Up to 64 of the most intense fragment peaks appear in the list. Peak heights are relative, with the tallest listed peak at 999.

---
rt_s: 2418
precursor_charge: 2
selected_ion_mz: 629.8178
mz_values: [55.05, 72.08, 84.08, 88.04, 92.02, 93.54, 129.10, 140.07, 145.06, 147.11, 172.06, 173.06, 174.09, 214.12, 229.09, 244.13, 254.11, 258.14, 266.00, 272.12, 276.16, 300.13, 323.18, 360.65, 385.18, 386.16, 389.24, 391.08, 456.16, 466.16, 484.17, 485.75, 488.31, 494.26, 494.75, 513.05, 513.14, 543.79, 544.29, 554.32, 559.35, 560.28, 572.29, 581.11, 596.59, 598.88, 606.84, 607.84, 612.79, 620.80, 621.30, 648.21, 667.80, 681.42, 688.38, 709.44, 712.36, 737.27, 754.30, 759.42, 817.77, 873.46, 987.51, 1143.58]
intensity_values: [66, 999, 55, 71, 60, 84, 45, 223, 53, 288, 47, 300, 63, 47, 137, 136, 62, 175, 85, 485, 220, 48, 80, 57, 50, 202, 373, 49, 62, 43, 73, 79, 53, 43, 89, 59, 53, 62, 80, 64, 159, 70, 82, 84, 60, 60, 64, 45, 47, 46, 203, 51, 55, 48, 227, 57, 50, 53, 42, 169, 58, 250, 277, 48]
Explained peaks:
immonium V: 72.08
b3: 272.12
y3: 389.24
b2: 173.06
y1: 147.11
y9: 987.51
y8: 873.46
y6: 688.38
y2: 276.16
precursor-NH3^2+: 621.30
b4: 386.16
y2-H2O: 258.14
y7: 759.42
y5: 559.35
int. NN: 229.09
a3: 244.13
y10^2+ 13C: 544.29
y9-NH3^2+: 485.75
a1: 88.04
b3-H2O: 254.11
y10^2+: 543.79
immonium K-NH3: 84.08
y4: 488.31
a2: 145.06
int. GVNN: 385.18
int. VN: 214.12
y9^2+: 494.26
b8-NH3: 754.30
Ranked matches:
  DGVNNAEAVIEK: 0.99
Modifications: none
Elemental formula: C52H87N15O21
Precursor error: +0.8 ppm
Explained intensity: 69%
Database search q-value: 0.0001
Protein: PTS sugar transporter subunit IIC (ptsB, I3R4V6)
Residues: 84-95
Taxon: Haloferax mediterranei
Observed mass: 1257.621 Da
Stretches of unproven order: D1-G2

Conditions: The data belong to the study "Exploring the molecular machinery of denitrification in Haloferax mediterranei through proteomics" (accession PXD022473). In terms of species, the sample is from Haloferax mediterranei ATCC 33500. Experimental condition: strain: R-4 (ATCC 33500); material: membrane fraction (detergent micelles); genotype: wild type; treatment: anaerobic with 50 mM nitrate (denitrifying); time: 6 days anaerobic incubation; medium: 20% salt water with 0.5% yeast extract; extract: Triton X-100 solubilised membrane proteins; method: reversed-phase peptide LC, positive ESI QTOF, Auto MS/MS. Proteolysis was carried out with trypsin. Fragmentation was done with CID.